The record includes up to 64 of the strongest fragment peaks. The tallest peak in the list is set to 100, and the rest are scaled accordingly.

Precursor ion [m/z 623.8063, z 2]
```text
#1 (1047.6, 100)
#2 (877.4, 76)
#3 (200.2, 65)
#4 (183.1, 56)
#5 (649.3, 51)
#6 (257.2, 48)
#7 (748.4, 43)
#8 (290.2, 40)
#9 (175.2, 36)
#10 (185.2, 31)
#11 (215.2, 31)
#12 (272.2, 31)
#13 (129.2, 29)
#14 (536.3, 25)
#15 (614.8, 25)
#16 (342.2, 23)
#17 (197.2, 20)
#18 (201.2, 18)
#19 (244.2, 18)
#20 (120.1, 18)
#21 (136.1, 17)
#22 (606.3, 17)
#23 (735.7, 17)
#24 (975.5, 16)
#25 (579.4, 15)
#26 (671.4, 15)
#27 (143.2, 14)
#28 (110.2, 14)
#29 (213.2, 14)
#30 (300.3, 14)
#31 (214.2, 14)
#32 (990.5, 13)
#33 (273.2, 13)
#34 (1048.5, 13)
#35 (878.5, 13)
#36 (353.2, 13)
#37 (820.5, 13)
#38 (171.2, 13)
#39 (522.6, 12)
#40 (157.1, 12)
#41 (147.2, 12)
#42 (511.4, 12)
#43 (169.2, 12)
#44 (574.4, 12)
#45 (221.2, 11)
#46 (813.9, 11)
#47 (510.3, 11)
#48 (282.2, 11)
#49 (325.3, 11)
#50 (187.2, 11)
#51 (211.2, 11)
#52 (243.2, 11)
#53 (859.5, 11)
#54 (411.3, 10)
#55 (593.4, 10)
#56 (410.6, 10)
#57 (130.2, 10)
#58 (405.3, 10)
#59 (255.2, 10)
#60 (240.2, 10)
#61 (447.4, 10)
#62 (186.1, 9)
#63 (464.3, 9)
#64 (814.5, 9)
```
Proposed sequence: AQGIEVLMDDR, almost certain
PTMs: none
Formula: C51H87N15O19S
Intensity explained: 56%
Bonds covered: 9 of 10
Residues whose order the peaks leave open: A1-Q2
Marked peaks:
175.2: y1 +R
290.2: y2 +D
405.3: y3 +D
536.3: y4 +M
649.3: y5 +L
325.3: y5 2+
748.4: y6 +V
877.4: y7 +E
990.5: y8 +I
1047.6: y9 +G
200.2: b2 +AQ
257.2: b3 +G
157.1: y1-H2O
272.2: y2-H2O
859.5: y7-H2O
183.1: b2-NH3
240.2: b3-NH3
353.2: b4-NH3
342.2: a4
814.5: a8
614.8: p-H2O 2+
878.5: y7 iso1
1048.5: y9 iso1

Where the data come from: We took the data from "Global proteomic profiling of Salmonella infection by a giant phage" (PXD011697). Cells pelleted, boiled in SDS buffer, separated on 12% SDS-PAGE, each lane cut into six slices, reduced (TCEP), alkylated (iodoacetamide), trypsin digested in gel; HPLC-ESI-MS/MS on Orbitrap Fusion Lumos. Conditions of this sample: organism: Salmonella enterica serovar Typhimurium; material: cells; medium: M9CA medium with glucose. Proteolytic enzyme: trypsin. Mass spectrometer used: Orbitrap Fusion Lumos. MS2 resolution: low (0.5 m/z tolerance).